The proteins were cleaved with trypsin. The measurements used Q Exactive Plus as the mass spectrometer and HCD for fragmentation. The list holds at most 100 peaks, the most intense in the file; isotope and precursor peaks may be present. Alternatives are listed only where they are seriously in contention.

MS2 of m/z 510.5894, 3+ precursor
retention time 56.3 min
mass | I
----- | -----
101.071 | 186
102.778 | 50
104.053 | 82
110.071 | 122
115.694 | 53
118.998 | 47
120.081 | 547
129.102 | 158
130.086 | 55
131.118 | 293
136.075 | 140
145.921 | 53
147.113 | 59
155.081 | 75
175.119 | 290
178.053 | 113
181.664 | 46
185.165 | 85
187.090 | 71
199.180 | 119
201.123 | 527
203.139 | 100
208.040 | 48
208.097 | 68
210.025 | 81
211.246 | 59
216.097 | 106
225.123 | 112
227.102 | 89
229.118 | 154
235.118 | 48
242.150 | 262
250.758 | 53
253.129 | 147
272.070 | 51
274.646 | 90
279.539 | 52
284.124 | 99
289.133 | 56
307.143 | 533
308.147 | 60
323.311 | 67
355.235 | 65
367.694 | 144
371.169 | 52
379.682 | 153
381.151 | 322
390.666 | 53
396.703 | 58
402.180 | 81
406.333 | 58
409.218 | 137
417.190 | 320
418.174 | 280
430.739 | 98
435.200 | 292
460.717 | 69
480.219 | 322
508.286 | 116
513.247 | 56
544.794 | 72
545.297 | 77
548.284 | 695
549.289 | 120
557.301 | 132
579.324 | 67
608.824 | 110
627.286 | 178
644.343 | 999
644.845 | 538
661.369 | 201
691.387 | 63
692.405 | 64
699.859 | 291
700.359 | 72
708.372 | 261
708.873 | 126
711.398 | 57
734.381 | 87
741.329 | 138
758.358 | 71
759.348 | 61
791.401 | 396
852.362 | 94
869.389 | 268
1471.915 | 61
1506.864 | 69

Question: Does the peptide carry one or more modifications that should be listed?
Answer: Yes, it has carbamidomethylation on C11.

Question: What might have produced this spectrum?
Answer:
- NEHVFNQLLQC[+57.0215]K (prob. 0.99)

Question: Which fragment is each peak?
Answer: [(101.071, "immonium Q"), (110.071, "immonium H"), (120.081, "immonium F"), (129.102, "y1-H2O+"), (130.086, "y1-NH3+"), (147.113, "y1+"), (216.097, "a2+"), (242.150, "internal-QL"), (274.646, "y4++"), (289.133, "y2-H2O+"), (307.143, "y2+"), (308.147, "y2+ M+1"), (355.235, "internal-QLL"), (371.169, "b6++"), (381.151, "b3+"), (402.180, "internal-LQC[+57.0215]"), (417.190, "y3-H2O+"), (418.174, "y3-NH3+"), (435.200, "y3+"), (480.219, "b4+"), (513.247, "internal-EHVF"), (548.284, "y4+"), (549.289, "y4+ M+1"), (627.286, "b5+"), (644.343, "y5-NH3+"), (661.369, "y5+"), (741.329, "b6+"), (852.362, "b7-NH3+"), (869.389, "b7+")]